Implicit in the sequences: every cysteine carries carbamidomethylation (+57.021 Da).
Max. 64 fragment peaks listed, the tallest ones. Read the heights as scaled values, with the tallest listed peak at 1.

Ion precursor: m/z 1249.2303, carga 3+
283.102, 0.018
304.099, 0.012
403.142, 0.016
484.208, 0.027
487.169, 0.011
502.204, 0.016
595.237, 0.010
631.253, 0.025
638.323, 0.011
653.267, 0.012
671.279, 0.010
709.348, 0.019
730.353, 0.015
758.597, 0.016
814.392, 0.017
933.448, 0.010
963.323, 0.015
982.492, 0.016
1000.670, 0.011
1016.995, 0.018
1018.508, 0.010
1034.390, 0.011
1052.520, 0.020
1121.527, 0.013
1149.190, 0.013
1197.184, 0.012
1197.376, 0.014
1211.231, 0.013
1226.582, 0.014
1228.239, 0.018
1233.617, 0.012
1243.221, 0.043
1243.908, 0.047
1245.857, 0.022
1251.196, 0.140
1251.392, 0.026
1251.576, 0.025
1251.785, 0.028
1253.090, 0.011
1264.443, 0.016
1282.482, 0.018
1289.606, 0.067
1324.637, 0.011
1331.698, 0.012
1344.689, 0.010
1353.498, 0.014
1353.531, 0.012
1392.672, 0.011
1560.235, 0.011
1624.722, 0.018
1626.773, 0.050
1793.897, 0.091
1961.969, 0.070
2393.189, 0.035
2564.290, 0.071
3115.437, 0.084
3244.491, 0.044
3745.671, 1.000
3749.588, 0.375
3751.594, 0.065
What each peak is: precursor 3745.671; y18 1793.897; y32 3115.437; y20 1961.969; y12 1289.606; y33 3244.491; precursor-H2O 3+ 1243.221; y25 2393.189; b5-H2O 484.208; b6 631.253; y22 2+ 1052.520; y6 709.348; y21 2+ 1016.995; b12 1282.482; b5 502.204; b4 403.142; b9 963.323; y10 1121.527; b13 1353.531; y5 638.323
Top hit: DDATVEGCDGYVASTTAAPAPAPAPAPAPM(+15.99)PAAM(+15.99)TDKK (prob. 90%)
Mods: oxidation on M30 and oxidation on M34
Mass error: -7.1 ppm
Intensity explained: 57%
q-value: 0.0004
Stretches of unproven order: D1-T4, G7-D9, G10-V12, S14-T16, P19-A20, P21-A26, P27-A28, P29-A32, M34-K38

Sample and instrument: The enzyme used for digestion was trypsin. Acquisition was done on timsTOF Pro.